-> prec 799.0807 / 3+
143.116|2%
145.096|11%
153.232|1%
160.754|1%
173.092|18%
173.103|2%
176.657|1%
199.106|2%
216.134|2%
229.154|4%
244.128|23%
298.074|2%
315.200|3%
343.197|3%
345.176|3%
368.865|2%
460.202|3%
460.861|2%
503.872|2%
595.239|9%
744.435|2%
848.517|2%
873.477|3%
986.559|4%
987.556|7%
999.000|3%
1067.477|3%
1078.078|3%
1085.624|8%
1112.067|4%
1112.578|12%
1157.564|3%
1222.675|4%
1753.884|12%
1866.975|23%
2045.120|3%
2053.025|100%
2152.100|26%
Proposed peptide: TAAVGEICEEGLHVLEGLAASGLR (fairly confident, 90%)
Mods: none; Monoisotopic mass: 2394.2213 Da; Precursor error: -0.4 ppm; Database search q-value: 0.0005; Taxon: Homo sapiens; Precursor neutral mass: 2394.220 Da; Order not shown by the fragments: T1-A2, G5-E6, C8-L12, G17-R24
Fragment annotation: 744.435 = y8 | 873.477 = y9 | 986.559 = y10 | 1085.624 = y11 | 1222.675 = y12 | 1753.884 = y17 | 1866.975 = y18 | 2053.025 = y20 | 2152.100 = y21 | 1112.067 = y22++ | 173.092 = b2 | 244.128 = b3 | 343.197 = b4 | 145.096 = a2 | 216.134 = a3 | 315.200 = a4

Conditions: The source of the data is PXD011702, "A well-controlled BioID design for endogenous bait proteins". Biological source: Homo sapiens. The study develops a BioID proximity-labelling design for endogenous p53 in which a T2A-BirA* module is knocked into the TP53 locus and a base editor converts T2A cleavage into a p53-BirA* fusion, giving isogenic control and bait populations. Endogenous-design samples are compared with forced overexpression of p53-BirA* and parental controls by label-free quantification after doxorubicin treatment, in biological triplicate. The sample: strain: HCT116; material: cells; treatment: doxorubicin and biotin; dose: doxorubicin 1 µM; biotin 50 µM; time: 24 h; medium: McCoy's 5A with dialyzed FBS; extract: streptavidin enrichment of biotinylated proteins. For digestion, trypsin was used. Source instrument: Q Exactive. Where isotope peaks gave a fragment's charge, it was converted to its singly charged m/z.